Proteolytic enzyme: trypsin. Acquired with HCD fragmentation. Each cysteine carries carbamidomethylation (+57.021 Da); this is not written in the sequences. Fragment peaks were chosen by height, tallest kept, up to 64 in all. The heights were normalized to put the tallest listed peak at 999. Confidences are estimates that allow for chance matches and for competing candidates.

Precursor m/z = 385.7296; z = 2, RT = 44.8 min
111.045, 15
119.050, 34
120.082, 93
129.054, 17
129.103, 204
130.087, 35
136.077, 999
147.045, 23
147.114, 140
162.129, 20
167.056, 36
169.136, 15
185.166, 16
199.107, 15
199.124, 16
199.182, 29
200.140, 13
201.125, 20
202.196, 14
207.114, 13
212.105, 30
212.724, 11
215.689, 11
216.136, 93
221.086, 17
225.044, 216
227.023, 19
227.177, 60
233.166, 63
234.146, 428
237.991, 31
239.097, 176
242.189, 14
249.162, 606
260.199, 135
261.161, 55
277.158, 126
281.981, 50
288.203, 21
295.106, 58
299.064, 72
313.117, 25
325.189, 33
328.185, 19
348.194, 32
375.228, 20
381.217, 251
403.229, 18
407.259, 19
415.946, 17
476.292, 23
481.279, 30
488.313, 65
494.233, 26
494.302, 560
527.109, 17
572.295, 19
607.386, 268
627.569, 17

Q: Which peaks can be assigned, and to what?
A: 120.082: imm(F), 129.103: y1-H2O, 130.087: y1-NH3, 136.077: imm(Y), 147.114: y1, 199.182: LL-CO internal, 216.136: y2-H2O, 227.177: LL internal, 233.166: LF-CO internal, 234.146: y2, 249.162: a2, 261.161: LF internal, 277.158: b2, 348.194: LFS internal, 381.217: y3, 476.292: y4-H2O, 494.302: y4, 607.386: y5

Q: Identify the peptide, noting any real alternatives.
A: YLLFSK (98%)

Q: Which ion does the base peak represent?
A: m/z 136.077, ion imm(Y), the immonium ion of tyrosine.

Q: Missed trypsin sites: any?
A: None.